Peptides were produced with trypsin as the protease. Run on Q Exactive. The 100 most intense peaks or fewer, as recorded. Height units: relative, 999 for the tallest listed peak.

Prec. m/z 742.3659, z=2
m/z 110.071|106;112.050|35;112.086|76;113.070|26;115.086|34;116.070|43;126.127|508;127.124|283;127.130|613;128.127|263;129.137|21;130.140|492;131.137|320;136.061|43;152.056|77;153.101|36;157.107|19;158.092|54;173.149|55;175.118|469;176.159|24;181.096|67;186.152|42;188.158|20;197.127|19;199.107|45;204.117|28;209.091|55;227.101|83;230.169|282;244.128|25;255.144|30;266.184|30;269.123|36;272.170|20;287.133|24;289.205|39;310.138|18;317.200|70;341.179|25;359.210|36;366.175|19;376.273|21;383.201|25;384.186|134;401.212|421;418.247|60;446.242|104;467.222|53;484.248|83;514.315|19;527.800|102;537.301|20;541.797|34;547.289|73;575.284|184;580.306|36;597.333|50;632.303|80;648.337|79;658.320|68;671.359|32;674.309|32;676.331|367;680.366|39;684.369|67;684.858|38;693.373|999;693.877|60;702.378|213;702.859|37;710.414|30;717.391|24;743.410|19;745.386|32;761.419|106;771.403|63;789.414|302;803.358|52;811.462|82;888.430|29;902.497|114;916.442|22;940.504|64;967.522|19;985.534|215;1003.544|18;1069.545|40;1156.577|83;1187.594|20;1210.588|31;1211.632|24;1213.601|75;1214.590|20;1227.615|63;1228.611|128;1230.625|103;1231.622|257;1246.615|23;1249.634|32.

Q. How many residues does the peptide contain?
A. It has 10 residues.

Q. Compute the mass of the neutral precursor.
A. It comes to 1482.717 Da, via (m/z − 1.00728) × 2.

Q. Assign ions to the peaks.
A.
- 693.373: p-H3PO4^2
- 127.130: reporter
- 126.127: reporter
- 130.140: reporter
- 175.118: y(1)
- 401.212: y(3)
- 676.331: b(4)
- 131.137: reporter
- 789.414: b(5)
- 127.124: reporter
- 230.169: cleaved tag
- 128.127: reporter
- 985.534: b(7)-H3PO4
- 575.284: b(3)
- 384.186: y(3)-NH3
- 902.497: b(6)
- 761.419: a(5)
- 446.242: b(2)
- 227.101: internal PE
- 484.248: y(4)-H3PO4
- 811.462: y(7)-H3PO4
- 648.337: a(4)
- 112.086: imm. R-NH3
- 547.289: a(3)
- 317.200: b(1)
- 658.320: b(4)-H2O
- 940.504: y(8)-H3PO4
- 771.403: b(5)-H2O
- 693.877: p-H3PO4^2 13C
- 418.247: a(2)
- 209.091: internal PE-H2O
- 158.092: y(1)-NH3
- 597.333: y(5)-H3PO4
- 199.107: internal PE-CO
- 1069.545: y(9)-H3PO4
- 289.205: a(1)
- 710.414: y(6)-H3PO4
- 383.201: y(3)-H2O
- 287.133: y(2)-NH3
- 1211.632: b(9)-H3PO4
- 129.137: reporter
- 157.107: y(1)-H2O

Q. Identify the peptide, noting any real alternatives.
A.
  [TMT6plex]-SEETLLT[Phospho]PER, probability 0.99

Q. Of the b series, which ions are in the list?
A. b1, b2, b3, b4, b5 and b6.

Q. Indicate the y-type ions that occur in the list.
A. y1 and y3.

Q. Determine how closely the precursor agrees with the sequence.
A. m/z calculated: 742.3658. Resulting error: +0.2 ppm.